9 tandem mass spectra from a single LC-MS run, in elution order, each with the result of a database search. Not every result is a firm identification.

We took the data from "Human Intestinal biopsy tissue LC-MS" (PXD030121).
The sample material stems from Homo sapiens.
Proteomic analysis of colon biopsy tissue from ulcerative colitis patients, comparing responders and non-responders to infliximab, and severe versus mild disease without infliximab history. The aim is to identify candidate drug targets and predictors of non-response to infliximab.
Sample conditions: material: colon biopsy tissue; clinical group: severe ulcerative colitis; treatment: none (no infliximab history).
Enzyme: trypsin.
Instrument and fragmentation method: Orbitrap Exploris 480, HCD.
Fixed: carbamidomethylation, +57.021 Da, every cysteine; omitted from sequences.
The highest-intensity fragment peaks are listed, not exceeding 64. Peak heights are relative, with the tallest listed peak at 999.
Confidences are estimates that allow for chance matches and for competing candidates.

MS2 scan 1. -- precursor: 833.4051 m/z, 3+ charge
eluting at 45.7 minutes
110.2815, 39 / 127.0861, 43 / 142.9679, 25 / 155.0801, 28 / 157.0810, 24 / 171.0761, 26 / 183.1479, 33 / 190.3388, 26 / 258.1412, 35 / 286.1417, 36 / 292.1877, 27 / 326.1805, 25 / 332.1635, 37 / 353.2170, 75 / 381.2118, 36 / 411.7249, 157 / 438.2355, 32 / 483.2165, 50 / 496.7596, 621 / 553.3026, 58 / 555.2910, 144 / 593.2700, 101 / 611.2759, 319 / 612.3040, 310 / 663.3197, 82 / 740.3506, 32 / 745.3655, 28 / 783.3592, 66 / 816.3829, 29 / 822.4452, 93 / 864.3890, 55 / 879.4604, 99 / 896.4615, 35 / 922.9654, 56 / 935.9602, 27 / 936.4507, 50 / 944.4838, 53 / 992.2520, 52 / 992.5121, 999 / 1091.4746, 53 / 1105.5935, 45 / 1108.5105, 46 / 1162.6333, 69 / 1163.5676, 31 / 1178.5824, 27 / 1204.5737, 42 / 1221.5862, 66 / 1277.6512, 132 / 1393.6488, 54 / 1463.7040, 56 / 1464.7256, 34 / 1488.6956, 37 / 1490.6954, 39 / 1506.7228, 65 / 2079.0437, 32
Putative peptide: GP(+15.99)P(+15.99)GP(+15.99)VGPSGKDGANGIP(+15.99)GPIGP(+15.99)P(+15.99)GPR [5%]; else GP(+15.99)P(+15.99)GP(+15.99)VGPSGKDGANGIP(+15.99)GPIGPP(+15.99)GP(+15.99)R [5%]; else GP(+15.99)P(+15.99)GPVGP(+15.99)SGKDGANGIP(+15.99)GPIGP(+15.99)P(+15.99)GPR [5%]; else GP(+15.99)P(+15.99)GPVGP(+15.99)SGKDGANGIP(+15.99)GPIGPP(+15.99)GP(+15.99)R [5%]
Positional isomers that this scan does not fully resolve.
Peak labels, assuming the first:
110.2815, 39 ? / 127.0861, 43 int(GP-CO) / 142.9679, 25 ? / 155.0801, 28 int(GP) / 157.0810, 24 ? / 171.0761, 26 b2+ / 183.1479, 33 ? / 190.3388, 26 ? / 258.1412, 35 ? / 286.1417, 36 ? / 292.1877, 27 ? / 326.1805, 25 ? / 332.1635, 37 ? / 353.2170, 75 ? / 381.2118, 36 int(IP(+15.99)GP) / 411.7249, 157 y8++ / 438.2355, 32 int(P(+15.99)GPIG) / 483.2165, 50 ? / 496.7596, 621 y10++ / 553.3026, 58 y11++ / 555.2910, 144 y5+ / 593.2700, 101 ? / 611.2759, 319 ? / 612.3040, 310 y6+ / 663.3197, 82 ? / 740.3506, 32 ? / 745.3655, 28 ? / 783.3592, 66 ? / 816.3829, 29 ? / 822.4452, 93 y8+ / 864.3890, 55 ? / 879.4604, 99 y9+ / 896.4615, 35 y19++ / 922.9654, 56 ? / 935.9602, 27 y20-H2O++ / 936.4507, 50 y20-NH3++ / 944.4838, 53 ? / 992.2520, 52 ? / 992.5121, 999 y10+ / 1091.4746, 53 ? / 1105.5935, 45 y11+ / 1108.5105, 46 ? / 1162.6333, 69 y12+ / 1163.5676, 31 ? / 1178.5824, 27 ? / 1204.5737, 42 b14-H2O+ / 1221.5862, 66 ? / 1277.6512, 132 ? / 1393.6488, 54 b16+ / 1463.7040, 56 ? / 1464.7256, 34 ? / 1488.6956, 37 b17-H2O+ / 1490.6954, 39 ? / 1506.7228, 65 b17+ / 2079.0437, 32 ?

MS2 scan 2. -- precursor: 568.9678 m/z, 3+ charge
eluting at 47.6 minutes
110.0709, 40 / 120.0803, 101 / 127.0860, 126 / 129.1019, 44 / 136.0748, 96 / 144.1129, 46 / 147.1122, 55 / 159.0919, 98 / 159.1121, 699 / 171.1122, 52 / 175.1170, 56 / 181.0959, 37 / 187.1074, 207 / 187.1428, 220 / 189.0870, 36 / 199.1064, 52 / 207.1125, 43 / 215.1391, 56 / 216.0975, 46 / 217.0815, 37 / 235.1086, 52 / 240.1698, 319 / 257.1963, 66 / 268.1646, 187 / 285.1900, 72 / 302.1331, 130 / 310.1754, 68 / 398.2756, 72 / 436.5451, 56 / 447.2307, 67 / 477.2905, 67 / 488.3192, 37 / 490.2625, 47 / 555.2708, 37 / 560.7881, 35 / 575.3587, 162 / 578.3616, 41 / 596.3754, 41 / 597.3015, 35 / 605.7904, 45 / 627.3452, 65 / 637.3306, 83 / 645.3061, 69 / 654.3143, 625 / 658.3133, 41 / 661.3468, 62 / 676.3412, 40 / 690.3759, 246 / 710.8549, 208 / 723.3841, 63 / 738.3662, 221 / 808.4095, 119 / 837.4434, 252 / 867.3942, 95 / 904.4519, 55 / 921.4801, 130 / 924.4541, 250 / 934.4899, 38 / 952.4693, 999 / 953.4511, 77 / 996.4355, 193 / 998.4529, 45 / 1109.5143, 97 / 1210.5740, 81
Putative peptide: K(+43.01)IIPTLEEYQHYK [90%]
Peak labels:
110.0709, 40 imm(H) / 120.0803, 101 ? / 127.0860, 126 ? / 129.1019, 44 y1-H2O+ / 136.0748, 96 imm(Y) / 144.1129, 46 a1+ / 147.1122, 55 y1+ / 159.0919, 98 ? / 159.1121, 699 ? / 171.1122, 52 ? / 175.1170, 56 ? / 181.0959, 37 ? / 187.1074, 207 ? / 187.1428, 220 ? / 189.0870, 36 ? / 199.1064, 52 ? / 207.1125, 43 ? / 215.1391, 56 ? / 216.0975, 46 ? / 217.0815, 37 ? / 235.1086, 52 ? / 240.1698, 319 ? / 257.1963, 66 a2+ / 268.1646, 187 b2-NH3+ / 285.1900, 72 b2+ / 302.1331, 130 ? / 310.1754, 68 y2+ / 398.2756, 72 b3+ / 436.5451, 56 y10+++ / 447.2307, 67 y3+ / 477.2905, 67 ? / 488.3192, 37 ? / 490.2625, 47 ? / 555.2708, 37 y8++ / 560.7881, 35 ? / 575.3587, 162 ? / 578.3616, 41 b5-H2O+ / 596.3754, 41 b5+ / 597.3015, 35 ? / 605.7904, 45 y9++ / 627.3452, 65 ? / 637.3306, 83 ? / 645.3061, 69 y10-H2O++ / 654.3143, 625 y10++ / 658.3133, 41 ? / 661.3468, 62 ? / 676.3412, 40 ? / 690.3759, 246 ? / 710.8549, 208 y11++ / 723.3841, 63 ? / 738.3662, 221 y5+ / 808.4095, 119 ? / 837.4434, 252 ? / 867.3942, 95 y6+ / 904.4519, 55 ? / 921.4801, 130 ? / 924.4541, 250 ? / 934.4899, 38 ? / 952.4693, 999 ? / 953.4511, 77 ? / 996.4355, 193 y7+ / 998.4529, 45 ? / 1109.5143, 97 y8+ / 1210.5740, 81 y9+

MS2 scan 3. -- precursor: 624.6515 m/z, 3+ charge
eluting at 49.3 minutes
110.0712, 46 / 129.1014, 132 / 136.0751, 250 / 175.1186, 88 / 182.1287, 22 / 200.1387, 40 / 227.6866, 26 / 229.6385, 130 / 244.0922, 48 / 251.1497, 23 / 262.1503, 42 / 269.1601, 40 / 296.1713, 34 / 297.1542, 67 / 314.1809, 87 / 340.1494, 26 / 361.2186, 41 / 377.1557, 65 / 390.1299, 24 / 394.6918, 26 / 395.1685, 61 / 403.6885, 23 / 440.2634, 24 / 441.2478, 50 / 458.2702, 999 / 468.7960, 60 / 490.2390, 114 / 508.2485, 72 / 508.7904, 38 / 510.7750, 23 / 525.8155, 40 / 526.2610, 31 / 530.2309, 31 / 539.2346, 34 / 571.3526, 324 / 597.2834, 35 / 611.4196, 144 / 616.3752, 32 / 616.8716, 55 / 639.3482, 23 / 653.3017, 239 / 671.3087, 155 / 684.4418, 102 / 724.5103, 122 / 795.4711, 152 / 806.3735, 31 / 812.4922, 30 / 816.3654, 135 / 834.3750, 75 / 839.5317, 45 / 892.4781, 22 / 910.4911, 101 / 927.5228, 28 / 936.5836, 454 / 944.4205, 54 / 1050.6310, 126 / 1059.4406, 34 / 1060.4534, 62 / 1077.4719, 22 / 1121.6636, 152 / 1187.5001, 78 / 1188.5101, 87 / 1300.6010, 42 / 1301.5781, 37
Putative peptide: EQHLYYQDQ(-17.03)LLPVSR [40%]
Peak labels:
110.0712, 46 imm(H) / 129.1014, 132 ? / 136.0751, 250 imm(Y) / 175.1186, 88 y1+ / 182.1287, 22 ? / 200.1387, 40 ? / 227.6866, 26 ? / 229.6385, 130 y4++ / 244.0922, 48 int(QD) / 251.1497, 23 int(HL) / 262.1503, 42 y2+ / 269.1601, 40 ? / 296.1713, 34 ? / 297.1542, 67 ? / 314.1809, 87 ? / 340.1494, 26 int(DQ(-17.03)L) / 361.2186, 41 y3+ / 377.1557, 65 b3-H2O+ / 390.1299, 24 ? / 394.6918, 26 ? / 395.1685, 61 b3+ / 403.6885, 23 ? / 440.2634, 24 y4-H2O+ / 441.2478, 50 y4-NH3+ / 458.2702, 999 y4+ / 468.7960, 60 ? / 490.2390, 114 b4-H2O+ / 508.2485, 72 b4+ / 508.7904, 38 ? / 510.7750, 23 y9-H2O++ / 525.8155, 40 ? / 526.2610, 31 ? / 530.2309, 31 b8-H2O++ / 539.2346, 34 b8++ / 571.3526, 324 y5+ / 597.2834, 35 ? / 611.4196, 144 ? / 616.3752, 32 ? / 616.8716, 55 ? / 639.3482, 23 ? / 653.3017, 239 b5-H2O+ / 671.3087, 155 b5+ / 684.4418, 102 y6+ / 724.5103, 122 ? / 795.4711, 152 y7+ / 806.3735, 31 ? / 812.4922, 30 ? / 816.3654, 135 b6-H2O+ / 834.3750, 75 b6+ / 839.5317, 45 ? / 892.4781, 22 y8-H2O+ / 910.4911, 101 y8+ / 927.5228, 28 ? / 936.5836, 454 ? / 944.4205, 54 b7-H2O+ / 1050.6310, 126 ? / 1059.4406, 34 b8-H2O+ / 1060.4534, 62 b8-NH3+ / 1077.4719, 22 b8+ / 1121.6636, 152 ? / 1187.5001, 78 ? / 1188.5101, 87 b9+ / 1300.6010, 42 ? / 1301.5781, 37 b10+

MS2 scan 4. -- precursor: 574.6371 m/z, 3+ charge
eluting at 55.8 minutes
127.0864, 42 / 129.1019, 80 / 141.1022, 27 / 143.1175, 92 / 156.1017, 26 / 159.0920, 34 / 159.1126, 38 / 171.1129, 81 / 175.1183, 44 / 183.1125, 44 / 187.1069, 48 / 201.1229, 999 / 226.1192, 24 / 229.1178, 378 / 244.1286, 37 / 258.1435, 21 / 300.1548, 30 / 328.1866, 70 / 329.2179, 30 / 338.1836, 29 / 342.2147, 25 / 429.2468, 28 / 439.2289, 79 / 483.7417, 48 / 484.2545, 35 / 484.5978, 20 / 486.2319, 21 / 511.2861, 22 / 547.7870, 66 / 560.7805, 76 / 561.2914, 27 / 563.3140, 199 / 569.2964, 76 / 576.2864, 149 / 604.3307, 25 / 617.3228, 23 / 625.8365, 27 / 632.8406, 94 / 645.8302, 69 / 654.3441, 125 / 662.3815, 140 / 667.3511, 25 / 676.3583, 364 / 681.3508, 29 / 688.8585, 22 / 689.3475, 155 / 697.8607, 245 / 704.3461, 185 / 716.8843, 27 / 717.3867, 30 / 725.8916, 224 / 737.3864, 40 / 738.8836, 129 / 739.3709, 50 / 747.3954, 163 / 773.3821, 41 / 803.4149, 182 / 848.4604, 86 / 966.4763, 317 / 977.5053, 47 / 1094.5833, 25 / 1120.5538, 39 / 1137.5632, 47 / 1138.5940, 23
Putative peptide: DIVSGLK(+43.01)YVQHTYR [90%]
Peak labels:
127.0864, 42 ? / 129.1019, 80 ? / 141.1022, 27 ? / 143.1175, 92 int(GL-CO) / 156.1017, 26 ? / 159.0920, 34 ? / 159.1126, 38 int(VS-CO) / 171.1129, 81 int(GL) / 175.1183, 44 y1+ / 183.1125, 44 ? / 187.1069, 48 int(VS) / 201.1229, 999 a2+ / 226.1192, 24 int(VSG-H2O) / 229.1178, 378 b2+ / 244.1286, 37 int(VSG) / 258.1435, 21 int(SGL) / 300.1548, 30 ? / 328.1866, 70 b3+ / 329.2179, 30 ? / 338.1836, 29 y2+ / 342.2147, 25 int(GLK(+43.01)) / 429.2468, 28 int(SGLK(+43.01)) / 439.2289, 79 y3+ / 483.7417, 48 y7++ / 484.2545, 35 ? / 484.5978, 20 ? / 486.2319, 21 ? / 511.2861, 22 ? / 547.7870, 66 ? / 560.7805, 76 y8-NH3++ / 561.2914, 27 ? / 563.3140, 199 ? / 569.2964, 76 y8++ / 576.2864, 149 y4+ / 604.3307, 25 ? / 617.3228, 23 y9-NH3++ / 625.8365, 27 y9++ / 632.8406, 94 ? / 645.8302, 69 y10-NH3++ / 654.3441, 125 y10++ / 662.3815, 140 ? / 667.3511, 25 ? / 676.3583, 364 ? / 681.3508, 29 ? / 688.8585, 22 y11-H2O++ / 689.3475, 155 y11-NH3++ / 697.8607, 245 y11++ / 704.3461, 185 y5+ / 716.8843, 27 ? / 717.3867, 30 ? / 725.8916, 224 ? / 737.3864, 40 ? / 738.8836, 129 y12-NH3++ / 739.3709, 50 ? / 747.3954, 163 y12++ / 773.3821, 41 ? / 803.4149, 182 y6+ / 848.4604, 86 ? / 966.4763, 317 y7+ / 977.5053, 47 ? / 1094.5833, 25 ? / 1120.5538, 39 y8-NH3+ / 1137.5632, 47 ? / 1138.5940, 23 ?

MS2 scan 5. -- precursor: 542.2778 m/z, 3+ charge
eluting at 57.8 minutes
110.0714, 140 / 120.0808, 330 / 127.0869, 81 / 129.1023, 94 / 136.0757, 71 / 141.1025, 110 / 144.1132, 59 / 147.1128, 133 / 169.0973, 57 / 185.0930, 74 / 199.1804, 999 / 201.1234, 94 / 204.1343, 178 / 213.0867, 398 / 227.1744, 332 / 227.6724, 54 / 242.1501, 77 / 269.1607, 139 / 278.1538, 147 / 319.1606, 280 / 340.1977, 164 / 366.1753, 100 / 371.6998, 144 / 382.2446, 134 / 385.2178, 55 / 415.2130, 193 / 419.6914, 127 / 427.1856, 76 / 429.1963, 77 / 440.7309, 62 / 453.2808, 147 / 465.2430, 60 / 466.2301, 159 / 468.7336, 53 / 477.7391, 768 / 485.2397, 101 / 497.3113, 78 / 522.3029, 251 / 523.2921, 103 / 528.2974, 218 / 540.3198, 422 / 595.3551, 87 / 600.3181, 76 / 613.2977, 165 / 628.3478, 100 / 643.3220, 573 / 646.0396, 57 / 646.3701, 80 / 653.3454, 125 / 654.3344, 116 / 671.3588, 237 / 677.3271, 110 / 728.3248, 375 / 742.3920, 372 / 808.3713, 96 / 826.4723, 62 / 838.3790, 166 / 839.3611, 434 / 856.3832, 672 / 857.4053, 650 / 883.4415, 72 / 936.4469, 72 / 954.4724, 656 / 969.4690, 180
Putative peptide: (+43.01)-APKISMPDVDLHMK [75%]; else APK(+43.01)ISMPDVDLHMK [5%]
Positional isomers that this scan does not fully resolve.
Peak labels, assuming the first:
110.0714, 140 imm(H) / 120.0808, 330 ? / 127.0869, 81 ? / 129.1023, 94 y1-H2O+ / 136.0757, 71 ? / 141.1025, 110 ? / 144.1132, 59 ? / 147.1128, 133 y1+ / 169.0973, 57 ? / 185.0930, 74 int(PD-CO) / 199.1804, 999 ? / 201.1234, 94 int(IS) / 204.1343, 178 ? / 213.0867, 398 int(PD) / 227.1744, 332 ? / 227.6724, 54 ? / 242.1501, 77 ? / 269.1607, 139 ? / 278.1538, 147 y2+ / 319.1606, 280 ? / 340.1977, 164 b3+ / 366.1753, 100 int(DLH) / 371.6998, 144 y6++ / 382.2446, 134 ? / 385.2178, 55 ? / 415.2130, 193 y3+ / 419.6914, 127 ? / 427.1856, 76 int(PDVD) / 429.1963, 77 ? / 440.7309, 62 ? / 453.2808, 147 b4+ / 465.2430, 60 int(VDLH) / 466.2301, 159 ? / 468.7336, 53 y8-H2O++ / 477.7391, 768 y8++ / 485.2397, 101 ? / 497.3113, 78 ? / 522.3029, 251 b5-H2O+ / 523.2921, 103 b5-NH3+ / 528.2974, 218 y4+ / 540.3198, 422 b5+ / 595.3551, 87 ? / 600.3181, 76 ? / 613.2977, 165 ? / 628.3478, 100 ? / 643.3220, 573 y5+ / 646.0396, 57 ? / 646.3701, 80 ? / 653.3454, 125 b6-H2O+ / 654.3344, 116 b6-NH3+ / 671.3588, 237 b6+ / 677.3271, 110 int(PDVDLH) / 728.3248, 375 ? / 742.3920, 372 y6+ / 808.3713, 96 ? / 826.4723, 62 ? / 838.3790, 166 ? / 839.3611, 434 ? / 856.3832, 672 ? / 857.4053, 650 ? / 883.4415, 72 b8+ / 936.4469, 72 ? / 954.4724, 656 y8+ / 969.4690, 180 ?

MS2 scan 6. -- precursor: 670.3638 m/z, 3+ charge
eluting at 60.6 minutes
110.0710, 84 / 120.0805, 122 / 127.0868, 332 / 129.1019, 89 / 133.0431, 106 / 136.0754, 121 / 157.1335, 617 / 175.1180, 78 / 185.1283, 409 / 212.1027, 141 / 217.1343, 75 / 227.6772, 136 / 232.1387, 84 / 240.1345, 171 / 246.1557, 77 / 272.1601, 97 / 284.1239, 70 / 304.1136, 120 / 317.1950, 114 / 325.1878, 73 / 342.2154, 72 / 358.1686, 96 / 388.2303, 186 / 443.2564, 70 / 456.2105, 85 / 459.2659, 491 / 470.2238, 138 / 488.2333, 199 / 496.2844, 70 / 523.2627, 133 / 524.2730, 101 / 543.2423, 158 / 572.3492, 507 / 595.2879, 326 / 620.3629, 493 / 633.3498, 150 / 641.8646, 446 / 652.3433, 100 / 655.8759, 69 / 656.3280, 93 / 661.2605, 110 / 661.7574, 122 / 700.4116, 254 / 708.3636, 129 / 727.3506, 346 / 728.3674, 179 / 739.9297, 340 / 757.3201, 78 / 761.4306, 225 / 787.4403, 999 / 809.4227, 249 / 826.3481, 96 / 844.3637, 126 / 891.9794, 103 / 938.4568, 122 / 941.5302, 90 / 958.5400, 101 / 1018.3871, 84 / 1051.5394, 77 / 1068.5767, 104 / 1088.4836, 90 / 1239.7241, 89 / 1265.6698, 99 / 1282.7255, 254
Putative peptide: ALSTDPAAPNLK(+43.01)SQLAAAAR [90%]
Peak labels:
110.0710, 84 ? / 120.0805, 122 ? / 127.0868, 332 ? / 129.1019, 89 ? / 133.0431, 106 ? / 136.0754, 121 ? / 157.1335, 617 a2+ / 175.1180, 78 y1+ / 185.1283, 409 b2+ / 212.1027, 141 int(PN) / 217.1343, 75 ? / 227.6772, 136 ? / 232.1387, 84 ? / 240.1345, 171 int(PAA) / 246.1557, 77 y2+ / 272.1601, 97 b3+ / 284.1239, 70 int(DPA) / 304.1136, 120 int(STD) / 317.1950, 114 y3+ / 325.1878, 73 int(PNL) / 342.2154, 72 ? / 358.1686, 96 ? / 388.2303, 186 y4+ / 443.2564, 70 ? / 456.2105, 85 ? / 459.2659, 491 y5+ / 470.2238, 138 b5-H2O+ / 488.2333, 199 b5+ / 496.2844, 70 int(PNLK(+43.01)) / 523.2627, 133 ? / 524.2730, 101 ? / 543.2423, 158 ? / 572.3492, 507 y6+ / 595.2879, 326 ? / 620.3629, 493 ? / 633.3498, 150 y12-NH3++ / 641.8646, 446 y12++ / 652.3433, 100 ? / 655.8759, 69 ? / 656.3280, 93 b7+ / 661.2605, 110 ? / 661.7574, 122 ? / 700.4116, 254 y7+ / 708.3636, 129 ? / 727.3506, 346 ? / 728.3674, 179 ? / 739.9297, 340 ? / 757.3201, 78 ? / 761.4306, 225 y15++ / 787.4403, 999 y8+ / 809.4227, 249 ? / 826.3481, 96 ? / 844.3637, 126 ? / 891.9794, 103 ? / 938.4568, 122 b10+ / 941.5302, 90 ? / 958.5400, 101 y9+ / 1018.3871, 84 ? / 1051.5394, 77 b11+ / 1068.5767, 104 ? / 1088.4836, 90 ? / 1239.7241, 89 ? / 1265.6698, 99 ? / 1282.7255, 254 y12+

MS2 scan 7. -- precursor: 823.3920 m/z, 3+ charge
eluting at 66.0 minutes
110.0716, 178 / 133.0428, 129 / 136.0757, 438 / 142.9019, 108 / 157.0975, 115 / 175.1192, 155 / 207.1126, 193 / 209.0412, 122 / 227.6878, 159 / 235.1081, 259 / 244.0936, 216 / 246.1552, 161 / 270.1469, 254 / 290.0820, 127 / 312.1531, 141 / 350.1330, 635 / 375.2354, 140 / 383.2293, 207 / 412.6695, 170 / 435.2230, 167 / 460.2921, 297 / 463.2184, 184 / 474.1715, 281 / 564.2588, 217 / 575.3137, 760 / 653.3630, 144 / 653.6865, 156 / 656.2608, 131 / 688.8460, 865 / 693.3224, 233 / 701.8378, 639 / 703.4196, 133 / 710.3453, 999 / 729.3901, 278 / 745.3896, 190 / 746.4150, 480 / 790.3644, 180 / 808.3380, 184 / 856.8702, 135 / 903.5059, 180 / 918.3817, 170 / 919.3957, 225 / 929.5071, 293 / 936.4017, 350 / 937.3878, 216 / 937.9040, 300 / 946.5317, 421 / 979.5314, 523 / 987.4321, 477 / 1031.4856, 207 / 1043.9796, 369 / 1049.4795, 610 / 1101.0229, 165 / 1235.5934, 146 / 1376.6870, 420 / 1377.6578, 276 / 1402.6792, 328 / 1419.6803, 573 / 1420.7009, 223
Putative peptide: YADLTEDQLPSCESLK(+43.01)DTIAR [90%]
Peak labels:
110.0716, 178 ? / 133.0428, 129 imm(C(cam)) / 136.0757, 438 imm(Y) / 142.9019, 108 ? / 157.0975, 115 ? / 175.1192, 155 y1+ / 207.1126, 193 a2+ / 209.0412, 122 ? / 227.6878, 159 ? / 235.1081, 259 b2+ / 244.0936, 216 int(DQ) / 246.1552, 161 y2+ / 270.1469, 254 ? / 290.0820, 127 int(CE) / 312.1531, 141 ? / 350.1330, 635 b3+ / 375.2354, 140 ? / 383.2293, 207 ? / 412.6695, 170 ? / 435.2230, 167 a4+ / 460.2921, 297 y4+ / 463.2184, 184 b4+ / 474.1715, 281 ? / 564.2588, 217 b5+ / 575.3137, 760 y5+ / 653.3630, 144 ? / 653.6865, 156 ? / 656.2608, 131 ? / 688.8460, 865 ? / 693.3224, 233 b6+ / 701.8378, 639 y12-NH3++ / 703.4196, 133 ? / 710.3453, 999 y12++ / 729.3901, 278 y6-NH3+ / 745.3896, 190 ? / 746.4150, 480 y6+ / 790.3644, 180 ? / 808.3380, 184 b7+ / 856.8702, 135 ? / 903.5059, 180 ? / 918.3817, 170 b8-H2O+ / 919.3957, 225 ? / 929.5071, 293 y8-NH3+ / 936.4017, 350 b8+ / 937.3878, 216 ? / 937.9040, 300 ? / 946.5317, 421 y8+ / 979.5314, 523 ? / 987.4321, 477 ? / 1031.4856, 207 b9-H2O+ / 1043.9796, 369 ? / 1049.4795, 610 b9+ / 1101.0229, 165 ? / 1235.5934, 146 y10+ / 1376.6870, 420 ? / 1377.6578, 276 ? / 1402.6792, 328 y12-NH3+ / 1419.6803, 573 y12+ / 1420.7009, 223 ?

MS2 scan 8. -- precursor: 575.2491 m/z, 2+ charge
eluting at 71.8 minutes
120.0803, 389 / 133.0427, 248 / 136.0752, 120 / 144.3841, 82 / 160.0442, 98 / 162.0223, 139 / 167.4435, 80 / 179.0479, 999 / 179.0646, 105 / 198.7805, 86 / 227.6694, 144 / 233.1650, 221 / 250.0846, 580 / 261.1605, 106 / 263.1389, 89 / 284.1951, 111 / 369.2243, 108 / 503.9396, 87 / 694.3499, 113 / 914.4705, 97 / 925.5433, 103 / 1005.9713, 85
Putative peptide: IFFDDYVAC [70%]
Peak labels:
120.0803, 389 imm(F) / 133.0427, 248 imm(C(cam)) / 136.0752, 120 imm(Y) / 144.3841, 82 ? / 160.0442, 98 ? / 162.0223, 139 ? / 167.4435, 80 ? / 179.0479, 999 y1+ / 179.0646, 105 ? / 198.7805, 86 ? / 227.6694, 144 ? / 233.1650, 221 a2+ / 250.0846, 580 y2+ / 261.1605, 106 b2+ / 263.1389, 89 int(YV) / 284.1951, 111 ? / 369.2243, 108 ? / 503.9396, 87 ? / 694.3499, 113 ? / 914.4705, 97 ? / 925.5433, 103 ? / 1005.9713, 85 ?

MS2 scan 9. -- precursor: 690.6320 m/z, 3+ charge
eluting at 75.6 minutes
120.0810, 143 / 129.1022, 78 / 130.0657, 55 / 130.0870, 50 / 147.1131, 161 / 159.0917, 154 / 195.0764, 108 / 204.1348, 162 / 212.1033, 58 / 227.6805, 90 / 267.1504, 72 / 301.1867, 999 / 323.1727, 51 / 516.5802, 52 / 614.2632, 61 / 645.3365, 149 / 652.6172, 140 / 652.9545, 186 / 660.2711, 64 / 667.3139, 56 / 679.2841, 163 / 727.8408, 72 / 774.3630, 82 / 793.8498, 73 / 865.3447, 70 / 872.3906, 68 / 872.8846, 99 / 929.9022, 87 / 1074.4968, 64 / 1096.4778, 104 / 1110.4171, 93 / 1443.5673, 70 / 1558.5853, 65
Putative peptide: NPDGTMNLMNWECAIPGK with a sodium ion in place of a proton (+21.982 Da); the site is not settled [90%]
Peak labels:
120.0810, 143 ? / 129.1022, 78 y1-H2O+ / 130.0657, 55 ? / 130.0870, 50 y1-NH3+ / 147.1131, 161 y1+ / 159.0917, 154 imm(W) / 195.0764, 108 b2-NH3+ / 204.1348, 162 y2+ / 212.1033, 58 b2+ / 227.6805, 90 ? / 267.1504, 72 ? / 301.1867, 999 y3+ / 323.1727, 51 y6++ / 516.5802, 52 ? / 614.2632, 61 y10++ / 645.3365, 149 y6+ / 652.6172, 140 y17+++ / 652.9545, 186 y17+++ 13C / 660.2711, 64 ? / 667.3139, 56 ? / 679.2841, 163 ? / 727.8408, 72 y12++ / 774.3630, 82 ? / 793.8498, 73 ? / 865.3447, 70 ? / 872.3906, 68 y15++ / 872.8846, 99 y15++ 13C / 929.9022, 87 y16++ / 1074.4968, 64 ? / 1096.4778, 104 y9+ / 1110.4171, 93 ? / 1443.5673, 70 ? / 1558.5853, 65 ?